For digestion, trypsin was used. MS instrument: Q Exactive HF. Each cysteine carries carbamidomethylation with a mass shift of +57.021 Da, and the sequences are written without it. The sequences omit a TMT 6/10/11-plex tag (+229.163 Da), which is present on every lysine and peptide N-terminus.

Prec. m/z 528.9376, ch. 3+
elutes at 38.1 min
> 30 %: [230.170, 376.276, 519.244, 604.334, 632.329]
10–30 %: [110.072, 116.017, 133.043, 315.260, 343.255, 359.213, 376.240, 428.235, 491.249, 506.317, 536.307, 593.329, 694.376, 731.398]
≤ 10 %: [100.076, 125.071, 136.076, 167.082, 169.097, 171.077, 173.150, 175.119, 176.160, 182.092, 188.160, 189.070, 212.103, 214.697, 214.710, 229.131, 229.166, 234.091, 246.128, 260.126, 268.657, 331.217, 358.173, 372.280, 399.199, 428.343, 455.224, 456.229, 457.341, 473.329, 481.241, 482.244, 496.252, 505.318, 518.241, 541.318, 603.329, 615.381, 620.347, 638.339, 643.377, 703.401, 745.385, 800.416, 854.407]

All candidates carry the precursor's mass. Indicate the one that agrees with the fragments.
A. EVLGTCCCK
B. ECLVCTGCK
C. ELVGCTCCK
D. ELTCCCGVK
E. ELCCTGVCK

Option B, ECLVCTGCK.

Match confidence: very strong
Explained peaks: 133.043 (imm. C(cam)), 230.170 (intact tag), 268.657 (y2++), 331.217 (a1), 359.213 (b1), 376.276 (y1), 491.249 (a2), 519.244 (b2), 536.307 (y2), 593.329 (y3), 604.334 (a3), 632.329 (b3), 694.376 (y4), 703.401 (a4), 731.398 (b4), 854.407 (y5)